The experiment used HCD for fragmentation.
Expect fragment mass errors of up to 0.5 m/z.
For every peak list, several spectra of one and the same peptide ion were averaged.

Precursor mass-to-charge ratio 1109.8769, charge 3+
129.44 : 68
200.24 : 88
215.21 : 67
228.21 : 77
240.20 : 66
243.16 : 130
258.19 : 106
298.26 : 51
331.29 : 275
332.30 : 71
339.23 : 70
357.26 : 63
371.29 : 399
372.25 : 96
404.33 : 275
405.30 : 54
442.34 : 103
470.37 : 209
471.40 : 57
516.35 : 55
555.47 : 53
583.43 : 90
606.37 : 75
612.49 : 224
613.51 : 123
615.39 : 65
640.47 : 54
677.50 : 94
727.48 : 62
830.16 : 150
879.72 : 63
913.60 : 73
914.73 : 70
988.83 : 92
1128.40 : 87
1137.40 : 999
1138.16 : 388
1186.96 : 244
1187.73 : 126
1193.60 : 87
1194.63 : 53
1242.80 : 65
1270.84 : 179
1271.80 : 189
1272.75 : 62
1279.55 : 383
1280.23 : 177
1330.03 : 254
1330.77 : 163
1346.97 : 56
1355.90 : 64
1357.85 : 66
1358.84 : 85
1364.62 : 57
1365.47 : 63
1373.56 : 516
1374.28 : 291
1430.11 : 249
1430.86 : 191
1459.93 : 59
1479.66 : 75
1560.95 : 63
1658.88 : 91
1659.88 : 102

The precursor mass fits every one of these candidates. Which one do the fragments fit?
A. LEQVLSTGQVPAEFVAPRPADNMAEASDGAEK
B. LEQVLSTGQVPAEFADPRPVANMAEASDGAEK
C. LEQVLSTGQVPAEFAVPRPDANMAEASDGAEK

It is C, LEQVLSTGQVPAEFAVPRPDANMAEASDGAEK. How many b and y ions match? 19 for A, 19 for B and 21 for C.

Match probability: 0.99
Peaks accounted for:
* 215.21 = a2
* 243.16 = b2
* 258.19 = y2-H2O
* 339.23 = y7^2
* 371.29 = b3
* 372.25 = b3+i
* 404.33 = y4
* 405.30 = y4+i
* 442.34 = a4
* 470.37 = b4
* 471.40 = b4+i
* 555.47 = a5
* 583.43 = b5
* 606.37 = y6
* 612.49 = b12^2
* 677.50 = y7
* 830.16 = y16^2
* 879.72 = y17^2
* 988.83 = y19^2
* 1137.40 = y22^2
* 1186.96 = y23^2
* 1193.60 = y12
* 1194.63 = y12+i
* 1279.55 = y25^2
* 1330.03 = y26^2
* 1373.56 = y27^2
* 1430.11 = y28^2
* 1479.66 = y29^2
* 1658.88 = y16
* 1659.88 = y16+i